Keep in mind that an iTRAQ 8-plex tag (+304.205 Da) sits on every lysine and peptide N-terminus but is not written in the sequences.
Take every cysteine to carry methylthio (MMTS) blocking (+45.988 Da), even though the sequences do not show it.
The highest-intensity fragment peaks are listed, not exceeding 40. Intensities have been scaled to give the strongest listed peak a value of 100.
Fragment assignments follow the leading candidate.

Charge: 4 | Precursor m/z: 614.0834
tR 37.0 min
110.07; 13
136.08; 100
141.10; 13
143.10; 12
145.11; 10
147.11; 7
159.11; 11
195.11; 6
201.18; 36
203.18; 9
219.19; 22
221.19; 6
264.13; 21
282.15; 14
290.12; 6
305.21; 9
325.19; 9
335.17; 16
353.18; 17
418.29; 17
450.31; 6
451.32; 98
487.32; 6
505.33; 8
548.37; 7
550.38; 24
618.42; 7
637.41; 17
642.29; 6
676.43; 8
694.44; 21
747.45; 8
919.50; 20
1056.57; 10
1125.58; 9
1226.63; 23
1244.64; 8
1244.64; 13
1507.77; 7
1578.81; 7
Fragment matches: 451.32: y1; 550.38: y2; 637.41: y3; 694.44: y4; 418.29: b1; 505.33: b2; 618.42: b3; 747.45: b4; 919.50: b6; 1056.57: b7; 1244.64: b9; 676.43: y4-18; 487.32: b2-18; 1125.58: b8-18; 1226.63: b9-18; 1507.77: b12-18; 1578.81: b13-18; 195.11: internal PP; 264.13: internal PPS-18; 282.15: internal PPS; 353.18: internal PPSA; 110.07: imm(H); 136.08: imm(Y); 305.21: whole tag
Candidate: LSLEGDHSTPPSAYGSVK (0.99)
Elemental formula: C94[13C]14H173N27[15N]2O35
Calculated monoisotopic mass: 2452.3059 Da
Precursor error: -0.6 ppm
Explained intensity: 72%
Bond coverage: 11 of 17
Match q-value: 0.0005
Observed mass: 2452.304 Da
Order taken from the database: G5-D6, S8-T9, P10-Y14

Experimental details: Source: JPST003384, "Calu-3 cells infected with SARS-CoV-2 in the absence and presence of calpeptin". Derived from Homo sapiens. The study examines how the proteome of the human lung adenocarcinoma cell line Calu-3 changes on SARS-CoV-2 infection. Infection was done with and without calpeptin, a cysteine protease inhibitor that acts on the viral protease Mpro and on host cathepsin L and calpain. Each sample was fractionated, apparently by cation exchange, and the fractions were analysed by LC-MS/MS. Sample details: strain: Calu-3; material: cells. The protein sample was treated with trypsin for digestion. Which instrument? TripleTOF 5600.